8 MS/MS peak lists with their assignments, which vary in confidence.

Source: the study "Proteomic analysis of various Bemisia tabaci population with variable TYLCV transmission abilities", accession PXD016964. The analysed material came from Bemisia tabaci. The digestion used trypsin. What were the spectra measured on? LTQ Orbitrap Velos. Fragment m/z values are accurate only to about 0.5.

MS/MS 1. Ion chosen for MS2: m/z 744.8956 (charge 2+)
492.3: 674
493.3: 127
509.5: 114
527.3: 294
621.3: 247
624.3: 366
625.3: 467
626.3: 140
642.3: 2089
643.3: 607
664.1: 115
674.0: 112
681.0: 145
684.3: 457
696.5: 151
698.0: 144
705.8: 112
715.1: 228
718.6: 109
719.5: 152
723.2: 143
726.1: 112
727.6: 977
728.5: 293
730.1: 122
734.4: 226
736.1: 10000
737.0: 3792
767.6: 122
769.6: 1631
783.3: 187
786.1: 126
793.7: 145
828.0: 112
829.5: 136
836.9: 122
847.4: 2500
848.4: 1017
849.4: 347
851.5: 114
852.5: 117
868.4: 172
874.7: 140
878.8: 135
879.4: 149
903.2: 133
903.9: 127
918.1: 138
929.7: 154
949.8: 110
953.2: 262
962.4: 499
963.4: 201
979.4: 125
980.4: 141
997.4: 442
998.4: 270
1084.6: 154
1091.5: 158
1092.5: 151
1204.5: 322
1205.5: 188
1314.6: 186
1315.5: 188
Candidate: QRIEDLIESVMR, probability 99%
Fragment annotation:
492.3: 674 y4
493.3: 127 y4 13C
509.5: 114 ?
527.3: 294 b4
621.3: 247 y5
624.3: 366 b5-H2O
625.3: 467 b5-NH3
626.3: 140 b5-NH3 13C
642.3: 2089 b5
643.3: 607 b5 13C
664.1: 115 ?
674.0: 112 ?
681.0: 145 ?
684.3: 457 ?
696.5: 151 ?
698.0: 144 ?
705.8: 112 ?
715.1: 228 ?
718.6: 109 ?
719.5: 152 ?
723.2: 143 ?
726.1: 112 ?
727.6: 977 ?
728.5: 293 ?
730.1: 122 ?
734.4: 226 y6
736.1: 10000 prec-H2O^2
737.0: 3792 ?
767.6: 122 ?
769.6: 1631 ?
783.3: 187 ?
786.1: 126 ?
793.7: 145 ?
828.0: 112 ?
829.5: 136 ?
836.9: 122 ?
847.4: 2500 y7
848.4: 1017 y7 13C
849.4: 347 ?
851.5: 114 ?
852.5: 117 ?
868.4: 172 ?
874.7: 140 ?
878.8: 135 ?
879.4: 149 ?
903.2: 133 ?
903.9: 127 ?
918.1: 138 ?
929.7: 154 ?
949.8: 110 ?
953.2: 262 ?
962.4: 499 y8
963.4: 201 y8 13C
979.4: 125 ?
980.4: 141 ?
997.4: 442 b8
998.4: 270 b8 13C
1084.6: 154 ?
1091.5: 158 ?
1092.5: 151 ?
1204.5: 322 y10
1205.5: 188 y10 13C
1314.6: 186 ?
1315.5: 188 ?

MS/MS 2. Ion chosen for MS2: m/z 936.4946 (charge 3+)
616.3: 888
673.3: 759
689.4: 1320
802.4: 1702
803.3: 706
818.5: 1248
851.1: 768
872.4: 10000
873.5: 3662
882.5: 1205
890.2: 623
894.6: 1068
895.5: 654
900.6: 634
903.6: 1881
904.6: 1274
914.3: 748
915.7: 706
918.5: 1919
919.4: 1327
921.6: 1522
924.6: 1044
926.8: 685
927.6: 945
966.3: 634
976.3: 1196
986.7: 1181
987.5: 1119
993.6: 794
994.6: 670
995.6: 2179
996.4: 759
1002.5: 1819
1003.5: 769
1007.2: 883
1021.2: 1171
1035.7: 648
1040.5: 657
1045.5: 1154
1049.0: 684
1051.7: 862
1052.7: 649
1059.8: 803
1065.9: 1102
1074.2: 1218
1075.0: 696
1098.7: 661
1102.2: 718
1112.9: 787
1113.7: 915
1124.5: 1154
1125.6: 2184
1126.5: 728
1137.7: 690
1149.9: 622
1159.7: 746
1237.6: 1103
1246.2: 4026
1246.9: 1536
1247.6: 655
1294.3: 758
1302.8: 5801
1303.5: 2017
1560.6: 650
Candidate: AAAEFSQLINGPDFVNMSLLMQLIGK, probability 90%
Fragment annotation:
616.3: 888 ?
673.3: 759 ?
689.4: 1320 y6
802.4: 1702 y7
803.3: 706 y7 13C
818.5: 1248 b8
851.1: 768 ?
872.4: 10000 ?
873.5: 3662 ?
882.5: 1205 ?
890.2: 623 ?
894.6: 1068 b17-H2O^2
895.5: 654 ?
900.6: 634 ?
903.6: 1881 b17^2
904.6: 1274 ?
914.3: 748 ?
915.7: 706 y8
918.5: 1919 ?
919.4: 1327 ?
921.6: 1522 ?
924.6: 1044 ?
926.8: 685 ?
927.6: 945 ?
966.3: 634 ?
976.3: 1196 ?
986.7: 1181 y18-H2O^2
987.5: 1119 ?
993.6: 794 ?
994.6: 670 ?
995.6: 2179 y18^2
996.4: 759 ?
1002.5: 1819 y9
1003.5: 769 ?
1007.2: 883 ?
1021.2: 1171 ?
1035.7: 648 ?
1040.5: 657 ?
1045.5: 1154 b10
1049.0: 684 ?
1051.7: 862 ?
1052.7: 649 ?
1059.8: 803 ?
1065.9: 1102 ?
1074.2: 1218 ?
1075.0: 696 ?
1098.7: 661 ?
1102.2: 718 ?
1112.9: 787 ?
1113.7: 915 ?
1124.5: 1154 ?
1125.6: 2184 b21^2
1126.5: 728 ?
1137.7: 690 ?
1149.9: 622 ?
1159.7: 746 y21^2
1237.6: 1103 ?
1246.2: 4026 b23^2
1246.9: 1536 ?
1247.6: 655 y11
1294.3: 758 ?
1302.8: 5801 b24^2
1303.5: 2017 ?
1560.6: 650 ?

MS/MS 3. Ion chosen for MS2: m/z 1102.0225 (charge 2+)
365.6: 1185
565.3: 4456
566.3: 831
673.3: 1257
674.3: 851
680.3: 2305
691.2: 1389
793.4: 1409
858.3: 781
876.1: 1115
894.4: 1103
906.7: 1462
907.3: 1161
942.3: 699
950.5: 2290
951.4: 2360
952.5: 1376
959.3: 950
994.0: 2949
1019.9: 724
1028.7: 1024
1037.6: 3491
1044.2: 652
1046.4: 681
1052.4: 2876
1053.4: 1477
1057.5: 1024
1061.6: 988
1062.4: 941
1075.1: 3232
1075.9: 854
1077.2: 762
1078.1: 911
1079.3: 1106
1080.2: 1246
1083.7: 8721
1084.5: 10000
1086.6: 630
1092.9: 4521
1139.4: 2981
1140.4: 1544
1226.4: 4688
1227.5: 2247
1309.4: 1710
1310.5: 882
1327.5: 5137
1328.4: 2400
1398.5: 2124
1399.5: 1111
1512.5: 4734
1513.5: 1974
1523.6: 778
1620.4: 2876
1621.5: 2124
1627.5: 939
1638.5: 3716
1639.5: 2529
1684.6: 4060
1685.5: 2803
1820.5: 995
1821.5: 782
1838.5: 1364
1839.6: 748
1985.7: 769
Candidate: ESSSKGDNATSSTGTIDSIFAK, probability 99%
Fragment annotation:
365.6: 1185 ?
565.3: 4456 y5
566.3: 831 y5 13C
673.3: 1257 ?
674.3: 851 ?
680.3: 2305 y6
691.2: 1389 b7
793.4: 1409 y7
858.3: 781 b9-H2O
876.1: 1115 b9
894.4: 1103 y8
906.7: 1462 y18^2
907.3: 1161 ?
942.3: 699 ?
950.5: 2290 y19^2
951.4: 2360 y9
952.5: 1376 y9 13C
959.3: 950 b10-H2O
994.0: 2949 y20^2
1019.9: 724 b21-H2O^2
1028.7: 1024 ?
1037.6: 3491 y21^2
1044.2: 652 ?
1046.4: 681 b11-H2O
1052.4: 2876 y10
1053.4: 1477 y10 13C
1057.5: 1024 ?
1061.6: 988 ?
1062.4: 941 ?
1075.1: 3232 ?
1075.9: 854 ?
1077.2: 762 ?
1078.1: 911 ?
1079.3: 1106 ?
1080.2: 1246 ?
1083.7: 8721 ?
1084.5: 10000 ?
1086.6: 630 ?
1092.9: 4521 prec-H2O^2
1139.4: 2981 y11
1140.4: 1544 y11 13C
1226.4: 4688 y12
1227.5: 2247 y12 13C
1309.4: 1710 b14
1310.5: 882 b14 13C
1327.5: 5137 y13
1328.4: 2400 y13 13C
1398.5: 2124 y14
1399.5: 1111 y14 13C
1512.5: 4734 y15
1513.5: 1974 y15 13C
1523.6: 778 b16
1620.4: 2876 b17-H2O
1621.5: 2124 b17-H2O 13C
1627.5: 939 y16
1638.5: 3716 b17
1639.5: 2529 b17 13C
1684.6: 4060 y17
1685.5: 2803 y17 13C
1820.5: 995 b19-H2O
1821.5: 782 ?
1838.5: 1364 b19
1839.6: 748 b19 13C
1985.7: 769 b20

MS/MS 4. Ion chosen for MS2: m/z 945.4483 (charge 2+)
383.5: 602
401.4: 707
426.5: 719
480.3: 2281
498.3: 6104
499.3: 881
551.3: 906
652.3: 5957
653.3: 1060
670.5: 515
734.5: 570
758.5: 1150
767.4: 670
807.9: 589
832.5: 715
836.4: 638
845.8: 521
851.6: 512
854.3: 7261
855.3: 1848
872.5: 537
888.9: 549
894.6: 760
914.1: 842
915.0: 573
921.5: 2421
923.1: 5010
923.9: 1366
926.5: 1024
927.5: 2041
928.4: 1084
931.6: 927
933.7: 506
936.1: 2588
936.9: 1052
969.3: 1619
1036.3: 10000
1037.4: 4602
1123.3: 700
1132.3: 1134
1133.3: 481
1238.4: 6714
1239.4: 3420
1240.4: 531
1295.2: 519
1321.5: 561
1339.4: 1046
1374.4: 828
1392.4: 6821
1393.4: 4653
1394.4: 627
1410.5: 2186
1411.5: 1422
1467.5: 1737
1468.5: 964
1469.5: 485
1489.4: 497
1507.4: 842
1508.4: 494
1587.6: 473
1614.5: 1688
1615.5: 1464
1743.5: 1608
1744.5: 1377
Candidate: IIRDPYYDSDTAGFEK, probability 99%
Fragment annotation:
383.5: 602 ?
401.4: 707 ?
426.5: 719 ?
480.3: 2281 y4 or b4-H2O
498.3: 6104 b4
499.3: 881 b4 13C
551.3: 906 y5
652.3: 5957 y6
653.3: 1060 y6 13C
670.5: 515 ?
734.5: 570 b13^2
758.5: 1150 b6
767.4: 670 y7
807.9: 589 b14^2
832.5: 715 y14^2
836.4: 638 y8-H2O
845.8: 521 ?
851.6: 512 ?
854.3: 7261 y8
855.3: 1848 y8 13C
872.5: 537 ?
888.9: 549 y15^2
894.6: 760 ?
914.1: 842 ?
915.0: 573 ?
921.5: 2421 b7
923.1: 5010 ?
923.9: 1366 ?
926.5: 1024 ?
927.5: 2041 ?
928.4: 1084 ?
931.6: 927 ?
933.7: 506 ?
936.1: 2588 prec-H2O^2
936.9: 1052 ?
969.3: 1619 y9
1036.3: 10000 b8
1037.4: 4602 b8 13C
1123.3: 700 b9
1132.3: 1134 y10
1133.3: 481 y10 13C
1238.4: 6714 b10
1239.4: 3420 b10 13C
1240.4: 531 ?
1295.2: 519 ?
1321.5: 561 b11-H2O
1339.4: 1046 b11
1374.4: 828 y12-H2O
1392.4: 6821 y12
1393.4: 4653 y12 13C
1394.4: 627 ?
1410.5: 2186 b12
1411.5: 1422 b12 13C
1467.5: 1737 b13
1468.5: 964 b13 13C
1469.5: 485 ?
1489.4: 497 y13-H2O
1507.4: 842 y13
1508.4: 494 y13 13C
1587.6: 473 ?
1614.5: 1688 b14
1615.5: 1464 b14 13C
1743.5: 1608 b15
1744.5: 1377 b15 13C

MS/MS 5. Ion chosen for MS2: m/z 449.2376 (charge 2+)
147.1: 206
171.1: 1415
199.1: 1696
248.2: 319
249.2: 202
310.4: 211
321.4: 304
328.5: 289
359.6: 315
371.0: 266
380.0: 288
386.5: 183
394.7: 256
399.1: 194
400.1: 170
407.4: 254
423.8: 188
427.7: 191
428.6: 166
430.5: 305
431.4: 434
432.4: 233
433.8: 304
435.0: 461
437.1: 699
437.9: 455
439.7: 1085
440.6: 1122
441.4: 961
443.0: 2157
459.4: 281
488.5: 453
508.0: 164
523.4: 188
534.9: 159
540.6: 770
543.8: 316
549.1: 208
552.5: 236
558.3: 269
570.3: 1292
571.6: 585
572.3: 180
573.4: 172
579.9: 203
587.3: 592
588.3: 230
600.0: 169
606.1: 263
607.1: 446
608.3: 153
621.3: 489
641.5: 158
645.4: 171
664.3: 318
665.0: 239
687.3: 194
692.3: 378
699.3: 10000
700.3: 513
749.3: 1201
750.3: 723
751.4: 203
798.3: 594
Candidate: VVEYPYK, probability 99%
Fragment annotation:
147.1: 206 y1
171.1: 1415 a2
199.1: 1696 b2
248.2: 319 ?
249.2: 202 ?
310.4: 211 ?
321.4: 304 ?
328.5: 289 ?
359.6: 315 ?
371.0: 266 ?
380.0: 288 ?
386.5: 183 ?
394.7: 256 ?
399.1: 194 ?
400.1: 170 ?
407.4: 254 ?
423.8: 188 ?
427.7: 191 ?
428.6: 166 ?
430.5: 305 ?
431.4: 434 ?
432.4: 233 ?
433.8: 304 ?
435.0: 461 ?
437.1: 699 ?
437.9: 455 ?
439.7: 1085 ?
440.6: 1122 ?
441.4: 961 ?
443.0: 2157 ?
459.4: 281 ?
488.5: 453 ?
508.0: 164 ?
523.4: 188 ?
534.9: 159 ?
540.6: 770 ?
543.8: 316 ?
549.1: 208 ?
552.5: 236 ?
558.3: 269 ?
570.3: 1292 y4
571.6: 585 ?
572.3: 180 ?
573.4: 172 ?
579.9: 203 ?
587.3: 592 ?
588.3: 230 ?
600.0: 169 ?
606.1: 263 ?
607.1: 446 ?
608.3: 153 ?
621.3: 489 ?
641.5: 158 ?
645.4: 171 ?
664.3: 318 ?
665.0: 239 ?
687.3: 194 ?
692.3: 378 ?
699.3: 10000 y5
700.3: 513 y5 13C
749.3: 1201 ?
750.3: 723 ?
751.4: 203 ?
798.3: 594 y6

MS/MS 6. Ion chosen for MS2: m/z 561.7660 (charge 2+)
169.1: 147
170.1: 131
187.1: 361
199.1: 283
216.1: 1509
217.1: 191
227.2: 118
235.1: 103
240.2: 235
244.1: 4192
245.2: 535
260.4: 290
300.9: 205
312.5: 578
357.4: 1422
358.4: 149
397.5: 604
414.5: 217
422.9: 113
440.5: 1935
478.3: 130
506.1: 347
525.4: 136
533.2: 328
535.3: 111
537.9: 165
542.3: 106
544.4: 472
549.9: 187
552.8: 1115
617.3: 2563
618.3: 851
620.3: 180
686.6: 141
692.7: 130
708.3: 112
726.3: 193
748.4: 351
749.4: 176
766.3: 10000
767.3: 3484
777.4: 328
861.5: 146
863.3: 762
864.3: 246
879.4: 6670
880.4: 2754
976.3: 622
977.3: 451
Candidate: GWLC(+45.99)GYHLK, probability 99%
Fragment annotation:
169.1: 147 ?
170.1: 131 ?
187.1: 361 ?
199.1: 283 ?
216.1: 1509 a2
217.1: 191 ?
227.2: 118 ?
235.1: 103 ?
240.2: 235 ?
244.1: 4192 b2
245.2: 535 ?
260.4: 290 ?
300.9: 205 ?
312.5: 578 ?
357.4: 1422 b3
358.4: 149 b3 13C
397.5: 604 y3
414.5: 217 ?
422.9: 113 ?
440.5: 1935 y7^2
478.3: 130 ?
506.1: 347 b4
525.4: 136 ?
533.2: 328 y8^2
535.3: 111 ?
537.9: 165 ?
542.3: 106 ?
544.4: 472 ?
549.9: 187 ?
552.8: 1115 prec-H2O^2
617.3: 2563 y5
618.3: 851 y5 13C
620.3: 180 ?
686.6: 141 ?
692.7: 130 ?
708.3: 112 ?
726.3: 193 ?
748.4: 351 y6-H2O
749.4: 176 ?
766.3: 10000 y6
767.3: 3484 y6 13C
777.4: 328 ?
861.5: 146 ?
863.3: 762 b7
864.3: 246 b7 13C
879.4: 6670 y7
880.4: 2754 y7 13C
976.3: 622 b8
977.3: 451 b8 13C

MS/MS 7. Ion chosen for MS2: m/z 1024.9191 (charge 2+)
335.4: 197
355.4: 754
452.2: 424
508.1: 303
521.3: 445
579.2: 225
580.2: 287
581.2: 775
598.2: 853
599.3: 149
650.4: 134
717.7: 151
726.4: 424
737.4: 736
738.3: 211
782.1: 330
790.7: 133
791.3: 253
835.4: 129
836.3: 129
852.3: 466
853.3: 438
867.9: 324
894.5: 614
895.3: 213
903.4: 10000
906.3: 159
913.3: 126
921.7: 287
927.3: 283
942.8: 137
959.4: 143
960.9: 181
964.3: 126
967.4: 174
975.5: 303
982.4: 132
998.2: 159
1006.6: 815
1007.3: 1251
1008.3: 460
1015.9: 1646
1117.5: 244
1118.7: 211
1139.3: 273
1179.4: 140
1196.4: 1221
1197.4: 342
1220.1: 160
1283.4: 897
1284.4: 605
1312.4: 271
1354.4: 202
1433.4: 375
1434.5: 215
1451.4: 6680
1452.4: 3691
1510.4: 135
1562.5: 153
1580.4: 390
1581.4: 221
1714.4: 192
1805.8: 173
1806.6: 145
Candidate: QDPQEPASGDGDDSEWSTK, probability 99%
Fragment annotation:
335.4: 197 ?
355.4: 754 ?
452.2: 424 b4-NH3
508.1: 303 ?
521.3: 445 y4
579.2: 225 ?
580.2: 287 b5-H2O
581.2: 775 b5-NH3
598.2: 853 b5
599.3: 149 b5 13C
650.4: 134 ?
717.7: 151 ?
726.4: 424 y14^2
737.4: 736 y6
738.3: 211 ?
782.1: 330 ?
790.7: 133 ?
791.3: 253 ?
835.4: 129 ?
836.3: 129 ?
852.3: 466 y7
853.3: 438 ?
867.9: 324 ?
894.5: 614 ?
895.3: 213 ?
903.4: 10000 y17^2
906.3: 159 ?
913.3: 126 ?
921.7: 287 ?
927.3: 283 ?
942.8: 137 ?
959.4: 143 ?
960.9: 181 ?
964.3: 126 ?
967.4: 174 ?
975.5: 303 ?
982.4: 132 ?
998.2: 159 ?
1006.6: 815 y9-H2O
1007.3: 1251 b10-H2O or y9-NH3
1008.3: 460 ?
1015.9: 1646 prec-H2O^2
1117.5: 244 ?
1118.7: 211 ?
1139.3: 273 y10
1179.4: 140 ?
1196.4: 1221 y11
1197.4: 342 ?
1220.1: 160 ?
1283.4: 897 y12
1284.4: 605 y12 13C
1312.4: 271 b13
1354.4: 202 y13
1433.4: 375 y14-H2O
1434.5: 215 ?
1451.4: 6680 y14
1452.4: 3691 y14 13C
1510.4: 135 ?
1562.5: 153 ?
1580.4: 390 y15
1581.4: 221 y15 13C
1714.4: 192 ?
1805.8: 173 ?
1806.6: 145 ?

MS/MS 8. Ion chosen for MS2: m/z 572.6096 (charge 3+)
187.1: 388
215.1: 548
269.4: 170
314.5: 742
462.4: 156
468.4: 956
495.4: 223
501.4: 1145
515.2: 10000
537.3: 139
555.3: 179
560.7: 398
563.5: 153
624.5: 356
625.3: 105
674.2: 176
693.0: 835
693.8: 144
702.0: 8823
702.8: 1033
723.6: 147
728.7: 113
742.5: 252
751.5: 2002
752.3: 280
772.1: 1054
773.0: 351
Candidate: DVVPMSHYPGTTQQR, probability 60%
Fragment annotation:
187.1: 388 a2
215.1: 548 b2
269.4: 170 ?
314.5: 742 ?
462.4: 156 ?
468.4: 956 y12^3
495.4: 223 ?
501.4: 1145 y13^3
515.2: 10000 y4-NH3
537.3: 139 ?
555.3: 179 ?
560.7: 398 ?
563.5: 153 ?
624.5: 356 ?
625.3: 105 ?
674.2: 176 ?
693.0: 835 y12-H2O^2
693.8: 144 ?
702.0: 8823 y12^2
702.8: 1033 ?
723.6: 147 ?
728.7: 113 ?
742.5: 252 y13-H2O^2
751.5: 2002 y13^2
752.3: 280 ?
772.1: 1054 ?
773.0: 351 ?